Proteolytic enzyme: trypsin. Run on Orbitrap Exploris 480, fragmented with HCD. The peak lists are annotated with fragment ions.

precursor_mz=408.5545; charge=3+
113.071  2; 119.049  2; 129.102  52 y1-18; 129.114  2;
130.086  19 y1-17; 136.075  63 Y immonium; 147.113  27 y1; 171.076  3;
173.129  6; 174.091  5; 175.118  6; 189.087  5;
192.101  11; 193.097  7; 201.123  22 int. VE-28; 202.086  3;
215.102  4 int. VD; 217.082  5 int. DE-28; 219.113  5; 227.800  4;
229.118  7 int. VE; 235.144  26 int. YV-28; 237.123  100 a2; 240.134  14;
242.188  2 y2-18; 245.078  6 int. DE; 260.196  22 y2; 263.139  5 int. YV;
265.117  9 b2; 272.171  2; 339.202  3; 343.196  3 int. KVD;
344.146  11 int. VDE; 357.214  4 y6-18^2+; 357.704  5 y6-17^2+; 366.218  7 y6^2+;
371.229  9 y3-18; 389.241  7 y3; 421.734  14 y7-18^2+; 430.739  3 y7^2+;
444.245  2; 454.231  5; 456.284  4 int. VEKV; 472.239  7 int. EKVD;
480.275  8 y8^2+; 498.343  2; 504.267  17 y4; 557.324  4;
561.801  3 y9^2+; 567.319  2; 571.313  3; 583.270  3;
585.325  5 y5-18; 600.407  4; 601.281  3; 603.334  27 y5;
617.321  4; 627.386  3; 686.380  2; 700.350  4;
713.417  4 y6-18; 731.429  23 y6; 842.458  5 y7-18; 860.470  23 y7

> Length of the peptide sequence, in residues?
Its length is 10 residues.

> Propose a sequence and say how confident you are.
TYVEKVDELK
Probability correct: 99%

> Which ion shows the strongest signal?
For m/z 237.123, the assignment is a2: the first 2 residues (TY), charge 1+, minus CO.

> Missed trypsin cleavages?
Yes, 1; the enzyme did not cut after K5.

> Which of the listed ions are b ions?
b2.